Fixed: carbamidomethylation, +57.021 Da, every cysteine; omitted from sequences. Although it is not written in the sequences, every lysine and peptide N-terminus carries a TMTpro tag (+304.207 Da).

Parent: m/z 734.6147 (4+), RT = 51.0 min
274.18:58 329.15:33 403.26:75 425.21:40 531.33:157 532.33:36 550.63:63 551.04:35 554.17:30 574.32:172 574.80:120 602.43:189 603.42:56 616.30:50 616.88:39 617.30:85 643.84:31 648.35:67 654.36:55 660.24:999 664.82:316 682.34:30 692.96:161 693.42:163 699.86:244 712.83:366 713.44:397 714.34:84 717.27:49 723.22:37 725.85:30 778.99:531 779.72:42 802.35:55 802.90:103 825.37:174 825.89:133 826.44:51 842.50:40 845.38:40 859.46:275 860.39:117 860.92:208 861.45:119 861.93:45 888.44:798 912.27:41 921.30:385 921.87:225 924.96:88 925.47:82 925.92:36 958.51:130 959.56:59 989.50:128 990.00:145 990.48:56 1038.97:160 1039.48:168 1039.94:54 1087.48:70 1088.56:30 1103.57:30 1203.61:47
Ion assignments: 274.18: y(2)+; 403.26: y(3)+; 531.33: y(4)+; 532.33: y(4)+ iso1; 602.43: y(5)+; 603.42: y(5)+ iso1; 643.84: y(11)++; 648.35: b(9)++; 712.83: b(10)++; 825.37: b(12)++; 842.50: b(5)+; 859.46: y(7)+; 860.39: y(7)+ iso1; 860.92: b(13)++; 924.96: b(14)++; 958.51: y(8)+; 959.56: y(8)+ iso1; 989.50: b(15)++; 1087.48: y(9)+; 1088.56: y(9)+ iso1
Sequences that fit:
1. EAAEHPEVQEPQAQEVQEAQEVR - 0.99
Mods: only the fixed ones
Calculated monoisotopic mass: 2934.4280 Da
Intensity explained: 26%
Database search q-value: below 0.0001
Protein's organism: Streptomyces formicae
Measured neutral mass: 2934.430 Da
Stretches of unproven order: E1-H5, P6-Q9, P11-Q12, Q17-E18, V22-R23

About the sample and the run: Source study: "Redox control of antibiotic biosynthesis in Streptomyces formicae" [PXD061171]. Sample species: Streptomyces formicae. Conditions of this sample: material: whole-cell biomass; medium: SFM agar; time: 5 days growth. The digesting enzyme was trypsin. Recorded with CID fragmentation (instrument: Orbitrap Eclipse). Low-resolution MS/MS; allow 0.5 m/z on fragment masses.